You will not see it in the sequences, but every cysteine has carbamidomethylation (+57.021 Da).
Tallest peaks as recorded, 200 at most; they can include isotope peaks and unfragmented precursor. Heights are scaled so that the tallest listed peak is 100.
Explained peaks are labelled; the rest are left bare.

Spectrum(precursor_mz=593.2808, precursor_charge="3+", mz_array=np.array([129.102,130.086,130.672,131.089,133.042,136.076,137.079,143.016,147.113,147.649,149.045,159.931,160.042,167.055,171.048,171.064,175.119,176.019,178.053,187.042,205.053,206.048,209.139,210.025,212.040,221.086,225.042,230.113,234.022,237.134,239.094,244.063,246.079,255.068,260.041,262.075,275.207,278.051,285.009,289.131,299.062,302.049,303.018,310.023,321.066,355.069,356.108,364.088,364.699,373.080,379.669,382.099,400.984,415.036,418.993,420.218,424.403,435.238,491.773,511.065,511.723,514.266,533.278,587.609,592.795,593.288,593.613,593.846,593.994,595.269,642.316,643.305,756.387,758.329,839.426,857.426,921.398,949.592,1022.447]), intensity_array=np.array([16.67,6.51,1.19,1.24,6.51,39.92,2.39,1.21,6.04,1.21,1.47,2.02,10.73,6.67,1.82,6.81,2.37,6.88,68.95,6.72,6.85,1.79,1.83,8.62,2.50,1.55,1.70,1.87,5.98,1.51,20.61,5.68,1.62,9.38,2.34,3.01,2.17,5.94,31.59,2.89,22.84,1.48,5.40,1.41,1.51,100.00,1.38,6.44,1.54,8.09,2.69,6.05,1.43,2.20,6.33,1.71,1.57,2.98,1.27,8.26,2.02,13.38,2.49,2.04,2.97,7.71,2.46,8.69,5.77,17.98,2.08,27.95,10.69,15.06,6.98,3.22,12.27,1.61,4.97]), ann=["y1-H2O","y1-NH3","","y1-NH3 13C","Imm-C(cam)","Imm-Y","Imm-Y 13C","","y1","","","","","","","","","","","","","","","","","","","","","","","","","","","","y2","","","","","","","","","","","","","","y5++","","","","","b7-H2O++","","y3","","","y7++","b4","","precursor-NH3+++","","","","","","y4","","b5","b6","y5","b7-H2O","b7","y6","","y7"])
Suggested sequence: LREN(deam)ELTYYCCKK
Confidence: confident, 98%
Close rivals: nothing close
Elemental formula: C76H120N20O25S2
Precursor error: +1.7 ppm
Matched intensity: 32%
Bonds covered: 9 of 12
Protein match: CD59 glycoprotein (CD59, P13987)
Taxon: Homo sapiens

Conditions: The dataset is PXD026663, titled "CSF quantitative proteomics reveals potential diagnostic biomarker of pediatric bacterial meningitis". organism=Homo sapiens. The protease used was trypsin. Mass spectrometer: Q Exactive. Fragment m/z values are singly charged equivalents where a charge could be assigned, and as recorded otherwise.